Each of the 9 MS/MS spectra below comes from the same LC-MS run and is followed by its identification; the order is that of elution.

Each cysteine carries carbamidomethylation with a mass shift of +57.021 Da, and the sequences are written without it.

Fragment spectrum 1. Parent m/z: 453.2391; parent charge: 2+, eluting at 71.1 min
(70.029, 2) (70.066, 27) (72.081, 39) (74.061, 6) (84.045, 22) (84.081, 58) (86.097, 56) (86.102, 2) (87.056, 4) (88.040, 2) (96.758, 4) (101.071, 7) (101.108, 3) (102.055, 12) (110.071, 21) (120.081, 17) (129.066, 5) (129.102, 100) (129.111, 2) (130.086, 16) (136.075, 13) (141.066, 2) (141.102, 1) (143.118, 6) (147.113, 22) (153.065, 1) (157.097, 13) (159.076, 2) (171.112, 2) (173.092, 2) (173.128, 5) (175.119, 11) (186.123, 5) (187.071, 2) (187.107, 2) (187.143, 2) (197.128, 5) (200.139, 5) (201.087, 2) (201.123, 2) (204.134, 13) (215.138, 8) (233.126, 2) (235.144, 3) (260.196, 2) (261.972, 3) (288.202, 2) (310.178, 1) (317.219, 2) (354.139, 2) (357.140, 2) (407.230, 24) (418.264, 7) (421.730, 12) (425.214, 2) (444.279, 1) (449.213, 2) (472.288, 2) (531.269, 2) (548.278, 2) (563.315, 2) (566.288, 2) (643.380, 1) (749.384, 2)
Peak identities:
y1 +K 147.113
y2 +Y 310.178
y3 +P 407.230
y5 +GV 563.315
y7 +GE 749.384
b2 +GV 157.097
y1-NH3 130.086
a2 129.102
a3 186.123
internal-GE-CO 159.076
internal-GE 187.071
internal-VP 197.128
imm P 70.066
imm V 72.081
imm E-H2O 84.045
imm K-NH3 84.081
imm K 101.108
imm E 102.055
imm Y 136.075
Hits:
- GVGEGVPYK, 95%
Formula: C41H64N10O13 | Measured neutral mass: 904.464 Da | Residues whose order the peaks leave open: G1-V2, G3-E4, G5-V6

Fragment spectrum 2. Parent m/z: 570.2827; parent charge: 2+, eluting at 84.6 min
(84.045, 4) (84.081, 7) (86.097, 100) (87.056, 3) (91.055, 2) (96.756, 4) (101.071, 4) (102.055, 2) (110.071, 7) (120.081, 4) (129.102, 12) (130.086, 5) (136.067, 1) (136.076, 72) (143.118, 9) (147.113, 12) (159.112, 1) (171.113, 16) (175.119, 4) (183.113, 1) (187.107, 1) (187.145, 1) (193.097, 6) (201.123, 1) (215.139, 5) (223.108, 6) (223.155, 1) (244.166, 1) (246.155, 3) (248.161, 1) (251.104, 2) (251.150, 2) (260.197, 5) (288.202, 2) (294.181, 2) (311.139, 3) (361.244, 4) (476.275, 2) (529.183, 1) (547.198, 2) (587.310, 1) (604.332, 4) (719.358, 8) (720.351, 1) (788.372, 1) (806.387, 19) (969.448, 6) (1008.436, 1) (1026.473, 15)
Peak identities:
y1 +K 147.113
y2 +I 260.197
y3 +T 361.244
y4 +D 476.275
y5 +Q 604.332
y6 +D 719.358
y7 +S 806.387
y8 +Y 969.448
y9 +G 1026.473
b2 +IG 171.113
y1-H2O 129.102
y1-NH3 130.086
y7-H2O 788.372
a2 143.118
internal-TI-CO 187.145
internal-TI 215.139
internal-YS-CO 223.108
internal-YS 251.104
imm Q-NH3 84.045
imm K-NH3 84.081
imm L/I 86.097
imm Q 101.071
imm Y 136.076
Hits:
- IGYSDQDTIK, 99%
Formula: C49H78N12O19 | Measured neutral mass: 1138.551 Da | Residues whose order the peaks leave open: none

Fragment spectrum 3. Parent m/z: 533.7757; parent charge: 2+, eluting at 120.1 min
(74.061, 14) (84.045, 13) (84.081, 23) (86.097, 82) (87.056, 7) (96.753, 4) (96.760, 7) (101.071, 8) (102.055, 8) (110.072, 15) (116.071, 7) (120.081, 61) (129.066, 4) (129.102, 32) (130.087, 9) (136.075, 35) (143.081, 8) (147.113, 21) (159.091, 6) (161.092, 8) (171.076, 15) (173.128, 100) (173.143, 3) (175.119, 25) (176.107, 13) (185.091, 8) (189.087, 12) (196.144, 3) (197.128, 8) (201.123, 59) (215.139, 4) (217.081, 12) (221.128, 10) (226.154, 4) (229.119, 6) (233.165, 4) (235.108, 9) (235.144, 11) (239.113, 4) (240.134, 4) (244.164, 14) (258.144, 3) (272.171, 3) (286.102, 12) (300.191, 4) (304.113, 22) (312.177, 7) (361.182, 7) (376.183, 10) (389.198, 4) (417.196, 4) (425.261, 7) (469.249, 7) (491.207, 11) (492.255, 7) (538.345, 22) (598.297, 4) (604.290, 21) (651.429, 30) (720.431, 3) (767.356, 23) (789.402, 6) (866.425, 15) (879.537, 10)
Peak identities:
y1 +K 147.113
y3 +ND 376.183
y4 +D 491.207
y5 +L 604.290
y6 +Y 767.356
y7 +V 866.425
b2 +SL 201.123
b3 +V 300.191
y1-H2O 129.102
y1-NH3 130.087
a2 173.128
internal-LD 229.119
imm K-NH3 84.081
imm L/I 86.097
imm N 87.056
imm Y 136.075
Hits:
- SLVYLDNDK, 99%
Formula: C47H75N11O17 | Measured neutral mass: 1065.537 Da | Residues whose order the peaks leave open: S1-L2, N7-D8
Likely interfering peptide: STDIILIHR [z=2] - y1 175.119, b2 189.087, b3 304.113, y2 312.177, b4 417.196, y3 425.261, y4 538.345, y5 651.429, y7 879.537

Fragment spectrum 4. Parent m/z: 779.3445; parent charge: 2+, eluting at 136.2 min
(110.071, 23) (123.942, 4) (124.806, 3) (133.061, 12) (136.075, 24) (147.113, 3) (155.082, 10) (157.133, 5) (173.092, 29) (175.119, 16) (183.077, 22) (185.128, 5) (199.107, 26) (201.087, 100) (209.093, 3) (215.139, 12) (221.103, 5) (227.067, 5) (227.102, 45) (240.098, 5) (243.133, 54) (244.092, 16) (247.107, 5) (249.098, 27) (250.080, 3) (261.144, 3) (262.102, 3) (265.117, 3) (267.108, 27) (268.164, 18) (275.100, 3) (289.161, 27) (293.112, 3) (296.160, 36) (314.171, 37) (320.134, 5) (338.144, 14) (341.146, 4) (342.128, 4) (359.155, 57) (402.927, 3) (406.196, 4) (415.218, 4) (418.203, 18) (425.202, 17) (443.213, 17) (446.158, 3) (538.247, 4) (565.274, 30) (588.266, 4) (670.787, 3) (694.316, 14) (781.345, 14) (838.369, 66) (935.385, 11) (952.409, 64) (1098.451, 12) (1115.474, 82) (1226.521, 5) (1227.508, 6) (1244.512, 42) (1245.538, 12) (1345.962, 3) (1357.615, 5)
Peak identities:
y1 +R 175.119
y2 +N 289.161
y3 +E 418.203
y4 +F 565.274
y5 +E 694.316
y6 +S 781.345
y7 +G 838.369
y8 +N 952.409
y9 +Y 1115.474
y10 +E 1244.512
b2 +EA 201.087
b3 +L 314.171
b4 +E 443.213
y8-NH3 935.385
y9-NH3 1098.451
y11-NH3++ 670.787
b2-H2O 183.077
b3-H2O 296.160
b4-H2O 425.202
b5-H2O 588.266
a2 173.092
a4 415.218
internal-AL-CO 157.133
internal-AL 185.128
internal-LE-CO 215.139
internal-LE 243.133
internal-EN 244.092
internal-EY-CO 265.117
internal-EY-H2O 275.100
internal-EY 293.112
internal-LEY 406.196
imm Y 136.075
Hits:
- EALEYNGSEFENR, 99%
Formula: C66H96N18O26 | Measured neutral mass: 1556.674 Da | Residues whose order the peaks leave open: E1-A2

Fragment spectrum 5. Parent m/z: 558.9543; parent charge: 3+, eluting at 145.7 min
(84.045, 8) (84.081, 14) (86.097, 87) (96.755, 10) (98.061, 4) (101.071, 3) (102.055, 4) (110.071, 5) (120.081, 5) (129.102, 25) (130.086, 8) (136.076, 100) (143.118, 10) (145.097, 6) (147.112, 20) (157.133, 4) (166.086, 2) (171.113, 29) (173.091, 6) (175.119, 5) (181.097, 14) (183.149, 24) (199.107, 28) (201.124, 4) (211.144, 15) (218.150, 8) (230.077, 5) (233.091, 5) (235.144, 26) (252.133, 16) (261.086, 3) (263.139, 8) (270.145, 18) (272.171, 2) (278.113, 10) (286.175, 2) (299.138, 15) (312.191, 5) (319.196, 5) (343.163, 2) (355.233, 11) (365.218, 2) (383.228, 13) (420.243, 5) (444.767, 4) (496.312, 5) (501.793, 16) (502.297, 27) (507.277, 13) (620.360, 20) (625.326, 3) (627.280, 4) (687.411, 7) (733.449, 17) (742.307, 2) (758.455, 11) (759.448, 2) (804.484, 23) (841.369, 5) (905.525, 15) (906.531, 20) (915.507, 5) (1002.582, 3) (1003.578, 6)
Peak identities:
y1 +R 175.119
y2 +P 272.171
y6 687.411
y7 +A 758.455
y12++ 625.326
b2 +VY 263.139
a2 235.144
internal-DGG 230.077
imm K-NH3 84.081
imm L/I 86.097
imm Y 136.076
Hits:
- VYYYDGGVASSLKPR, 90%
Formula: C77H115N19O23 | Measured neutral mass: 1673.841 Da | Residues whose order the peaks leave open: V1-Y2, Y4-V8, S10-K13
Likely interfering peptide: IPTAILSTTAK [z=2] - y1 147.112, b2 211.144, y2 218.150, b3 312.191, y3 319.196, b4 383.228, y4 420.243, b5 496.312, y5 507.277, y6 620.360, y7 733.449, y8 804.484, y9 905.525, y10 1002.582

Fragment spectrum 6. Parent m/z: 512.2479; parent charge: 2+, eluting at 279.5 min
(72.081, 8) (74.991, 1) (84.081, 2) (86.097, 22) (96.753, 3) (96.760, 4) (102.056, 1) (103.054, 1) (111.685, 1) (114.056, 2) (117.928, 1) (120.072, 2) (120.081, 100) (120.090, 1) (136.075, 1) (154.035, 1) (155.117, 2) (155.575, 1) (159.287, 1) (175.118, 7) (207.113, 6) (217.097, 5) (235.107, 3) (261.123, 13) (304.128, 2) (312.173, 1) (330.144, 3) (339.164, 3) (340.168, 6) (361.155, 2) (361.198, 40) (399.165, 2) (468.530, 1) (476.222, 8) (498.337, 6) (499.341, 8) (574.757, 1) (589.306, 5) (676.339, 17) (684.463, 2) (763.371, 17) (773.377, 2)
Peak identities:
y1 +R 175.118
y2 +W 361.198
y3 +D 476.222
y4 +I 589.306
y5 +S 676.339
y6 +S 763.371
b1 +[Acetyl]-A 114.056
b2 +F 261.123
b3-H2O 330.144
internal-FS-CO 207.113
internal-FS-H2O 217.097
internal-FS 235.107
imm L/I 86.097
imm F 120.081
Hits:
- [Acetyl]-AFSSIDWR, 99%
Formula: C47H66N12O14 | Measured neutral mass: 1022.481 Da | Residues whose order the peaks leave open: none

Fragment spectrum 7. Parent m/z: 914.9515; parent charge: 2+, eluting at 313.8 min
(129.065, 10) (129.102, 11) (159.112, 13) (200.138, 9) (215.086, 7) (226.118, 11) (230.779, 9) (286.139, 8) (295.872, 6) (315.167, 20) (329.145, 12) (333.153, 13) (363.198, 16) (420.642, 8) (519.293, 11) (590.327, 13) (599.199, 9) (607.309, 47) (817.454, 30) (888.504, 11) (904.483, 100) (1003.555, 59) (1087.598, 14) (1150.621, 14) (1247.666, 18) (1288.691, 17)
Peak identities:
y3 +TSR 363.198
y5 +GV 519.293
y6 +A 590.327
y9 +GGL 817.454
y10 +S 904.483
y11 +V 1003.555
y12 +F 1150.621
b2-H2O 215.086
internal-AG 129.065
internal-SGGL 315.167
internal-FGQ 333.153
Hits:
- MTFGQNFVSGGLAGVTSR, 90%
Formula: C79H125N23O25S | Measured neutral mass: 1827.888 Da | Residues whose order the peaks leave open: M1-N6, G10-L12, G14-V15, T16-R18

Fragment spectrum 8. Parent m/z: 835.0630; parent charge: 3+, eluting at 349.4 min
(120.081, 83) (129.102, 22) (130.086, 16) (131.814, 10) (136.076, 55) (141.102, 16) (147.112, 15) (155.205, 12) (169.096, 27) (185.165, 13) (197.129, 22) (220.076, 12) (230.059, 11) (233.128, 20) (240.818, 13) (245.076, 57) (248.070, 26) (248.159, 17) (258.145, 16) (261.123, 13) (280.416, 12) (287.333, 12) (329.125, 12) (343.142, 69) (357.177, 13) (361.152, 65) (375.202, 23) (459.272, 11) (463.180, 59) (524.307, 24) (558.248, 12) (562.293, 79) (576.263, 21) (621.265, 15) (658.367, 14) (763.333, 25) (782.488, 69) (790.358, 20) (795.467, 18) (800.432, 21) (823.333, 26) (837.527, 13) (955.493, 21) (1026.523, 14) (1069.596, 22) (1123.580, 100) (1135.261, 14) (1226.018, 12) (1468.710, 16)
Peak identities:
y1 +K 147.112
y2 +T 248.159
y4 +YI 524.307
y7 +ASL 795.467
y8 +C 955.493
y9 +A 1026.523
y10 +P 1123.580
y10++ 562.293
y13 +DET 1468.710
b2 +CS 248.070
b3 +L 361.152
b5 +PY 621.265
b7 +SD 823.333
y1-H2O 129.102
y1-NH3 130.086
b2-H2O 230.059
b3-H2O 343.142
a2 220.076
internal-PA-CO 141.102
internal-PA 169.096
internal-PY-CO 233.128
internal-DE 245.076
internal-PY 261.123
internal-PAC 329.125
internal-PYSD 463.180
internal-PYSDL 576.263
imm Y 136.076
Hits:
- CSLPYSDLVDETPACASLYITK, 99%
Formula: C109H171N25O38S2 | Measured neutral mass: 2502.167 Da | Residues whose order the peaks leave open: C1-S2, P4-Y5, S6-D7, L8-V9, D10-T12, A16-L18, Y19-I20

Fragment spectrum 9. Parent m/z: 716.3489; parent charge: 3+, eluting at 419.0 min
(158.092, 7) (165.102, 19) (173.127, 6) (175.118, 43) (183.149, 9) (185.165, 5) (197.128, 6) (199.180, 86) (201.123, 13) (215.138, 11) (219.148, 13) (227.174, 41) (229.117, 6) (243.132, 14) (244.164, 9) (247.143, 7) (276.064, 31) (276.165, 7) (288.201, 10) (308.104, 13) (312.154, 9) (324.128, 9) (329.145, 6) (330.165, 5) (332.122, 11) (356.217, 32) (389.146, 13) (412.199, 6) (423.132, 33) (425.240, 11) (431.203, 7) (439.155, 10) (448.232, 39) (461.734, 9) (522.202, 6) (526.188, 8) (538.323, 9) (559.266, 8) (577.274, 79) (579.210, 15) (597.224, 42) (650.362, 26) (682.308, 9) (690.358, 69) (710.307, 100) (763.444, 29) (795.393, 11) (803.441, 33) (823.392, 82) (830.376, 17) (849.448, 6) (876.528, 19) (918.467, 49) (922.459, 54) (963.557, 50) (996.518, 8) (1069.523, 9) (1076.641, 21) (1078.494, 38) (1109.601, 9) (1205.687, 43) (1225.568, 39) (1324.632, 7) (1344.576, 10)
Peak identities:
y1 +R 175.118
y2 +I 288.201
y3 +C 448.232
y4 +E 577.274
y5 +I 690.358
y6 +L 803.441
y7 +D 918.467
y8 +C 1078.494
y9 +F 1225.568
y10 +V 1324.632
b3 +DAH 324.128
b4 +D 439.155
b5 +S 526.188
b6 +A 597.224
b7 +L 710.307
b8 +I 823.392
b8++ 412.199
b9 +V 922.459
b9++ 461.734
b10 +F 1069.523
b12 +CD 1344.576
y1-NH3 158.092
y3-NH3 431.203
y4-H2O 559.266
b6-H2O 579.210
a7 682.308
a8 795.393
internal-LI-CO 199.180
internal-DL-CO 201.123
internal-IE-CO 215.138
internal-VF-CO 219.148
internal-LI 227.174
internal-DL 229.117
internal-IE 243.132
internal-VF 247.143
internal-CD 276.064
internal-FC 308.104
internal-LIE 356.217
internal-CDL 389.146
internal-FCD 423.132
internal-VFCD 522.202
Hits:
- DAHDSALIVFCDLIECIR, 99%
Formula: C92H147N25O30S2 | Measured neutral mass: 2146.025 Da | Residues whose order the peaks leave open: D1-H3
Likely interfering peptide: KNPNFDNPIIFFDVMLPK [z=3] - y2 244.164, b7 830.376, y7 849.448, y8 996.518, y9 1109.601

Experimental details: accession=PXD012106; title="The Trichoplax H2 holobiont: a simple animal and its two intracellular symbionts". The sample analysed here came from Trichoplax sp. H2. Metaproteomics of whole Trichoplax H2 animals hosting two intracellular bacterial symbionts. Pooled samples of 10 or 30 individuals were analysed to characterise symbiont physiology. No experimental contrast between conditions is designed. Cleaved with trypsin. These are HCD spectra acquired on Q Exactive.